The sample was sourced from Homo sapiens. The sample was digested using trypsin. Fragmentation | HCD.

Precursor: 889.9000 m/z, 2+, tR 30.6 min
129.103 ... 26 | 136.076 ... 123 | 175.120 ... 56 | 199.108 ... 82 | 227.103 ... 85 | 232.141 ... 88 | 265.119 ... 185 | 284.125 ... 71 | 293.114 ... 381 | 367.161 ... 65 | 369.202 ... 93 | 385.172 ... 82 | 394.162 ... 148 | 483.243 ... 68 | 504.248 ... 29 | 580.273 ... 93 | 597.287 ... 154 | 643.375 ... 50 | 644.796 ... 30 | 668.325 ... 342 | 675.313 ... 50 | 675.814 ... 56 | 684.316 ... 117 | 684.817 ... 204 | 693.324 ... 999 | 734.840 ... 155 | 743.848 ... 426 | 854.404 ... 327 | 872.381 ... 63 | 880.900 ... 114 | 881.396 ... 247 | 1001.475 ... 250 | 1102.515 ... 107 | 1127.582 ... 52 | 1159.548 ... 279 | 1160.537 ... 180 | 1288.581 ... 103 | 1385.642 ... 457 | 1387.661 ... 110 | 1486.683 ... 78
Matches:
1) YETPEGTFWANNHGR, probability 99%
Monoisotopic mass: 1777.7808 Da
Mass error: +2.6 ppm
Source protein: Protein phosphatase 1 regulatory subunit 3F (PPP1R3F, Q6ZSY5)
Residues: 265-279
Observed mass: 1777.785 Da
Stretches of unproven order: Y1-E2
Interpreted peaks: immonium Y at 136.076; y1 at 175.120; internal-TP at 199.108; internal-PE at 227.103; y2 at 232.141; a2 at 265.119; internal-PEG at 284.125; b2 at 293.114; y3 at 369.202; internal-TPEG at 385.172; b3 at 394.162; y4 at 483.243; y10^2+ at 580.273; y5 at 597.287; y11^2+ at 644.796; y6 at 668.325; y12-H2O^2+ at 684.316; y12^2+ at 693.324; y13-H2O^2+ at 734.840; y13^2+ at 743.848; y7 at 854.404; prec-H2O^2+ at 880.900; y8 at 1001.475; y9 at 1102.515; y10 at 1159.548; y11 at 1288.581; y12 at 1385.642; y13 at 1486.683